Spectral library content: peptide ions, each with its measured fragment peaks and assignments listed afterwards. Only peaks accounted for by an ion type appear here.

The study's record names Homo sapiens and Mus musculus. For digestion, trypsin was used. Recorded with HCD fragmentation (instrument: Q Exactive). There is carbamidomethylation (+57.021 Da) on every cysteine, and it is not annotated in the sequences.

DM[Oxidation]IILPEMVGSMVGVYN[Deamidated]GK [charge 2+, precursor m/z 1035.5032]
129.102	4	y1-H2O
147.113	5	y1
204.134	7	y2
227.103	5	internal PE
227.175	4	internal II
263.070	84	b2
319.161	12	y3
348.159	8	a3
358.143	9	b3-H2O
376.154	100	b3
457.213	4	internal PEMV
461.243	21	a4
482.225	13	y4
489.238	51	b4
538.322	5	b5-CH4SO
574.329	5	a5
602.325	9	b5
638.314	14	y6
737.387	6	y7
1012.478	11	y10
1111.547	4	y11
1468.683	32	y14
1581.776	7	y15
How sure: 99%

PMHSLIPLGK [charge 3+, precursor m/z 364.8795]
110.071	38	imm. H
129.102	36	y1-H2O
130.086	21	y1-NH3
147.113	31	y1
183.149	70	internal IP-CO
186.124	16	y2-H2O
204.134	100	y2
207.088	7	internal HS-H2O
207.639	47	y4 2+
211.144	29	internal IP
225.099	9	internal HS
227.100	10	b4 2+
268.166	17	internal PLG
269.106	6	internal MH
274.635	6	b5-H2O 2+
283.641	8	b5 2+
317.218	50	y3
396.262	6	y4-H2O
414.271	88	y4
435.181	24	b4-H2O
453.192	33	b4
527.355	7	y5
538.281	16	a5
548.266	38	b5-H2O
566.275	27	b5
How sure: 99%